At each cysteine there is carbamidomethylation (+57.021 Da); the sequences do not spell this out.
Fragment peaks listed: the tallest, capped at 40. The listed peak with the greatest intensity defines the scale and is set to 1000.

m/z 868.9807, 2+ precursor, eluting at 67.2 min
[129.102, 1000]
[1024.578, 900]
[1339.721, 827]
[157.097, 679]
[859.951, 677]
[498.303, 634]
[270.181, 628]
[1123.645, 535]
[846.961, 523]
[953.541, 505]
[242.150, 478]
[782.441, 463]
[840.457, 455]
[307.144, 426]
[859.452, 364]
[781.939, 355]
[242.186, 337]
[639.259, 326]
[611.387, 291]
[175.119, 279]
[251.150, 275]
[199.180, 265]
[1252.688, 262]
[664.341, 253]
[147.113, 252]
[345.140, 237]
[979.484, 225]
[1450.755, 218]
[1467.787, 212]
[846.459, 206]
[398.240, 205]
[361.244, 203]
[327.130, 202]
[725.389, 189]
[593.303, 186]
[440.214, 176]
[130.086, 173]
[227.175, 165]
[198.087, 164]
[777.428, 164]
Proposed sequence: (carb)-LIQSEVALNDLHLTK
Confidence: 99%
Alternative assignments: none
PTMs: carbamylation on the N-terminus
Molecular formula: C76H129N21O25
Theoretical neutral mass: 1735.9468 Da
Explained intensity: 65%
From protein: Thyroid receptor-interacting protein 11 (TRIP11, Q15643)
Neutral mass: 1735.947 Da
Fragment assignments: 129.102: a1, 1024.578: y9, 1339.721: y12, 157.097: b1, 498.303: y4, 270.181: b2, 1123.645: y10, 953.541: y8, 242.150: int IQ, 840.457: y7, 242.186: a2, 611.387: y5, 251.150: int LH, 1252.688: y11, 147.113: y1, 345.140: int QSE, 1450.755: y13-NH3, 1467.787: y13, 398.240: b3, 361.244: y3, 327.130: int QSE-H2O, 725.389: y13-H2O++, 130.086: y1-NH3

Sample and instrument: The sample under study is from Homo sapiens. Sample conditions: clinical group: histologically normal; time: adult; material: CD4+ T cells; extract: basic reversed-phase peptide fractionation; method: basic reversed-phase fractionation, LTQ Orbitrap Elite; fraction: 22. The digestion used trypsin. MS/MS fragmentation: HCD.